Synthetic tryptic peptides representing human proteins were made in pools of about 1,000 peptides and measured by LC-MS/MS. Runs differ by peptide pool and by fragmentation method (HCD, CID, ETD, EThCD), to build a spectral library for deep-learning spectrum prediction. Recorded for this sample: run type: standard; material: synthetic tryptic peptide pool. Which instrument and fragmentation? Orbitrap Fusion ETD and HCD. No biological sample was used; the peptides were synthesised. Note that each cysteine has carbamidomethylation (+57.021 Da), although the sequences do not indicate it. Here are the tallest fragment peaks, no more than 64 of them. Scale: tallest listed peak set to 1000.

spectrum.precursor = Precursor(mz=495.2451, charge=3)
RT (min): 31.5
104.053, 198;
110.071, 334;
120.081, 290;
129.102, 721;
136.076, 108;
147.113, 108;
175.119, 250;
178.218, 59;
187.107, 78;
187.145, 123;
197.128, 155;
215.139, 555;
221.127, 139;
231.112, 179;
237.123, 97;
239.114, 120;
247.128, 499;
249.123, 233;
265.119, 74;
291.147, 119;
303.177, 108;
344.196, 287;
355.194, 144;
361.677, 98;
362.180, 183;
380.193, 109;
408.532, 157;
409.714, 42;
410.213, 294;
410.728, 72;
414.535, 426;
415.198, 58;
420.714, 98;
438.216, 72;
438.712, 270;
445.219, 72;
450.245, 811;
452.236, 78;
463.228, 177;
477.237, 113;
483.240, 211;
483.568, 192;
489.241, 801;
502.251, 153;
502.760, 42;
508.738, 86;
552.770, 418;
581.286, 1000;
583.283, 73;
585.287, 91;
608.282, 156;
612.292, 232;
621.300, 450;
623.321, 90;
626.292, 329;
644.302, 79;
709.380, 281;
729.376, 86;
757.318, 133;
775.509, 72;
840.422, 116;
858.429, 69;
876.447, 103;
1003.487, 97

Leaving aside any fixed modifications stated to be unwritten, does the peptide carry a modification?
No, none to report.

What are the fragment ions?
175.119 (y1), 303.177 (y2), 450.245 (y3), 581.286 (y4), 291.147 (y4++), 709.380 (y5), 355.194 (y5++), 840.422 (y6), 420.714 (y6++), 1003.487 (y7), 552.770 (y8++), 621.300 (y9++), 414.535 (y9+++), 452.236 (y10+++), 380.193 (b3), 644.302 (b5), 612.292 (y9-H2O++), 362.180 (b3-H2O), 463.228 (b4-H2O), 626.292 (b5-H2O), 508.738 (b8-H2O++), 215.139 (a2), 489.241 (prec-H2O+++), 237.123 (TY-CO internal), 239.114 (HT internal), 265.119 (TY internal), 104.053 (immonium M), 110.071 (immonium H), 120.081 (immonium F), 136.076 (immonium Y)

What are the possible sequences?
EIHTYMKMFQR (confidence 0.99)